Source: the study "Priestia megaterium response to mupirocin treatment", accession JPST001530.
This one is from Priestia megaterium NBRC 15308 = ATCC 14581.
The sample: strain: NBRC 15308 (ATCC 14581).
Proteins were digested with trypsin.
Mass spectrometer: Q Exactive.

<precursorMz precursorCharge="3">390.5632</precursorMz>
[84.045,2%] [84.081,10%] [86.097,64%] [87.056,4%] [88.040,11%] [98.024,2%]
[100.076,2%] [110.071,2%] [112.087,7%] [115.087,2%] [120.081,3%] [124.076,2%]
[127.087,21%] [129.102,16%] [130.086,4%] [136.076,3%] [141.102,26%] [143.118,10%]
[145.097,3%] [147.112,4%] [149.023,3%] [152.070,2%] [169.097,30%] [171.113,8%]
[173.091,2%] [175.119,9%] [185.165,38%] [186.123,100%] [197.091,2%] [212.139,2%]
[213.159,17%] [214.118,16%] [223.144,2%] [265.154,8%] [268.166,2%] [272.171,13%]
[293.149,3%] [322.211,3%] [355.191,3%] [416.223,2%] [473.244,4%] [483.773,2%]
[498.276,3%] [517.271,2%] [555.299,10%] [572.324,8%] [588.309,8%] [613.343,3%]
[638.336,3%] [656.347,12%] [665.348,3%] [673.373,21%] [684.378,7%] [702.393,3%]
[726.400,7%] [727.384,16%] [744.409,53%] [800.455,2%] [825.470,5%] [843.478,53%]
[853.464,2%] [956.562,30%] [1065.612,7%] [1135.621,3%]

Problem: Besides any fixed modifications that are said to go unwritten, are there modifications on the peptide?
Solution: No.

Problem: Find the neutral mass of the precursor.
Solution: With 1.00728 as the proton mass, (m/z − 1.00728) × 3 = 1168.668 Da.

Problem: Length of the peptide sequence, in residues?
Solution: Residues: 11.

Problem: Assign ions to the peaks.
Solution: y1 +R at 175.12, y2 +P at 272.17, y5 +GSR at 572.32, y6 +T at 673.37, y7 +A at 744.41, y8 +V at 843.48, y9 +I at 956.56, b2 +NV at 214.12, y5-NH3 at 555.30, y6-NH3 at 656.35, y7-H2O at 726.40, y7-NH3 at 727.38, y8-H2O at 825.47, b2-NH3 at 197.09, a1 at 87.06, a2 at 186.12, internal VA-CO at 143.12, internal AT-CO at 145.10, internal VA at 171.11, internal AT at 173.09, internal VI-CO at 185.17, internal VI at 213.16, imm(L/I) at 86.10, imm(R-NH3) at 112.09

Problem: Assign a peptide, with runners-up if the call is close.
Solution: NVIVATGSRPR
P(correct): 0.99